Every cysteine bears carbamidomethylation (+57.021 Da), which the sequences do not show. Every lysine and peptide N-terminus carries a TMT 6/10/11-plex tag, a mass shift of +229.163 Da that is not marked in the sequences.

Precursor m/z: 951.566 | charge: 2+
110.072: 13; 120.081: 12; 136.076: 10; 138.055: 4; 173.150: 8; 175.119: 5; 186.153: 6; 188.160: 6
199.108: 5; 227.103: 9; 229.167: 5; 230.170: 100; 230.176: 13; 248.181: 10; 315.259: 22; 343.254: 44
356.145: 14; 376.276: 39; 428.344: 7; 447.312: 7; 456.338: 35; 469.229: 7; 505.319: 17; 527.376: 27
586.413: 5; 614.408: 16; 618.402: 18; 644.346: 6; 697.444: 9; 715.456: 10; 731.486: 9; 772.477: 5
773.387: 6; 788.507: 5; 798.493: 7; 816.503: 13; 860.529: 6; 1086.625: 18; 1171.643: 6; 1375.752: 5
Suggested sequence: LLASTTPEEILEK
Confidence: high, 99%
Other candidates: nothing close
Elemental formula: C80[13C]8H150N16[15N]2O27 | Calculated mass: 1901.1127 Da | Explained intensity: 80% | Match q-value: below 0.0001 | Protein: UPF0235 protein C15orf40 (C15orf40, Q8WUR7) | Protein positions: 133-145 | Organism: Homo sapiens
Fragment assignments: 230.170 [whole tag]; 343.254 [b1]; 376.276 [y1]; 456.338 [b2]; 527.376 [b3]; 315.259 [a1]; 1086.625 [y7]; 618.402 [y3]; 505.319 [y2]; 614.408 [b4]; 356.145 [PEE internal]; 816.503 [b6]; 715.456 [b5]; 697.444 [b5-H2O]; 227.103 [PE internal]; 731.486 [y4]; 798.493 [b6-H2O]; 469.229 [PEEI internal]; 428.344 [a2]; 860.529 [y5]; 1171.643 [b9]; 586.413 [a4]; 1375.752 [y10]; 199.108 [TP internal]; 788.507 [a6]

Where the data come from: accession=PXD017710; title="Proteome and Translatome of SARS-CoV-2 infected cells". Taxonomy: Homo sapiens. enzyme=trypsin. Instrument and fragmentation method: Q Exactive HF, HCD.